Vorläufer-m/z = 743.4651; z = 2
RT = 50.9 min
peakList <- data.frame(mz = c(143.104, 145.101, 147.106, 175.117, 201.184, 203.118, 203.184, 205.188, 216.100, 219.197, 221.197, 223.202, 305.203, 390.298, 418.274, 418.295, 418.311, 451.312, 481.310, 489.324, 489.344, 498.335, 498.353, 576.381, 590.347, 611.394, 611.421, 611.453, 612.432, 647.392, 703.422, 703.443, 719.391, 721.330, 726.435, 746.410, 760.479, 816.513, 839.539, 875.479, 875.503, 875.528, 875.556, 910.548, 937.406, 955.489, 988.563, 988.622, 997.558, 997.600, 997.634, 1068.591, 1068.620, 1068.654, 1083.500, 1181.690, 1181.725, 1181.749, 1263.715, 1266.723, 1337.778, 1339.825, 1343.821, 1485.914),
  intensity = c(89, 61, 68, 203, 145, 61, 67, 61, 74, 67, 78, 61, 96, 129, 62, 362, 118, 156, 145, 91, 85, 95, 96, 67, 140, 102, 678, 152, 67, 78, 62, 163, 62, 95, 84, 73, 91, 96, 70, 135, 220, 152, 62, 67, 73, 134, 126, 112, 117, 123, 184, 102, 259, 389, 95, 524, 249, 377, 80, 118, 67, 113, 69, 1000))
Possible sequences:
#1 [+304.2054]-LASALDLPLLR - near certain
Modified residues: an iTRAQ 8-plex tag on the N-terminus; Elemental formula: C61[13C]7H120N17[15N]O18; Share of listed intensity explained: 40%; Cleavages seen: 7 of 10; Protein: WASH complex subunit 5 (WASHC5, A0ABI7YX44); Order taken from the database: S3-A4, P8-L10
Peak annotations: 175.117 [y1+], 498.335 [y4+], 611.421 [y5+], 726.435 [y6+], 839.539 [y7+], 997.600 [y9+], 1068.654 [y10+], 418.295 [b1+], 489.324 [b2+], 647.392 [b4+], 760.479 [b5+], 875.503 [b6+], 481.310 [y4-NH3+], 390.298 [a1+], 1485.914 [p+]

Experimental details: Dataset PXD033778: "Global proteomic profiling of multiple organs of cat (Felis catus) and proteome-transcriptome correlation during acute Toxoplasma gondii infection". Taxon: Felis catus. Sample details: time: 7 days post-infection. The digest was prepared with trypsin. These spectra were measured on TripleTOF 5600.